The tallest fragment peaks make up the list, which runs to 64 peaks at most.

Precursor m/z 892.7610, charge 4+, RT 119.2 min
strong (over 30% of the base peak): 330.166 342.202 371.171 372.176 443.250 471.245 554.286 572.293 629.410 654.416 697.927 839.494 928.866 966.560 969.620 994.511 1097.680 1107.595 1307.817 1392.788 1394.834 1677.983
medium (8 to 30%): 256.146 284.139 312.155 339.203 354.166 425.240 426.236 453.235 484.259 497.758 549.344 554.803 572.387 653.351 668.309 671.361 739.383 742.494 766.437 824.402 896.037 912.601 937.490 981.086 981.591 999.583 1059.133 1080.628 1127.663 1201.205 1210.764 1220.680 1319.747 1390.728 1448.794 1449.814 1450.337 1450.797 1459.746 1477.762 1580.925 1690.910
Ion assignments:
- y5, 572.387
- y6 +G, 629.410
- y7 +L, 742.494
- y9 +GL, 912.601
- y10 +G, 969.620
- y11 +Q, 1097.680
- y11++, 549.344
- y12 +L, 1210.764
- y13 +P, 1307.817
- y13++, 654.416
- y14++ +S, 697.927
- y15 +W, 1580.925
- y16 +P, 1677.983
- y16++, 839.494
- y17++ +L, 896.037
- y19++ +GI, 981.086
- y21++ +GV, 1059.133
- y22++ +H, 1127.663
- y23++ +F, 1201.205
- y27++, 1392.788
- y27+++, 928.866
- y28+++ +L, 966.560
- y29+++ +V, 999.583
- b3 +TVE, 330.166
- b4 +L, 443.250
- b5 +E, 572.293
- b6 +V, 671.361
- b3-H2O, 312.155
- b4-H2O, 425.240
- b5-H2O, 554.286
- b6-H2O, 653.351
- b7-H2O, 766.437
- int. PW-CO, 256.146
- int. PW, 284.139
- int. PLQ, 339.203
- int. VEL, 342.202
- int. ELE-H2O, 354.166
- int. PWS, 371.171
- int. ELE, 372.176
- int. SPLQ, 426.236
- int. VELE, 471.245
- int. LPWS, 484.259
- y19++ 13C, 981.591
Likeliest peptide: TVELEVLPSAQFHGVGILPWSPLQGGLLGGVLRK
How sure: tentative, 50%
Competing matches: TVELEVIPSAQFHGVGILPWSPLQGGLLGGVLRK (tentative, 50%)
The I/L forms fit the peaks equally well.
Precursor neutral mass: 3567.015 Da

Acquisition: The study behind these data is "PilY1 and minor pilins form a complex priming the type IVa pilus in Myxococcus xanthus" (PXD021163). The sample comes from Myxococcus xanthus DK 1622. Sample details: strain: DK1622 derivative. The protease used was trypsin. Instrument = Q Exactive.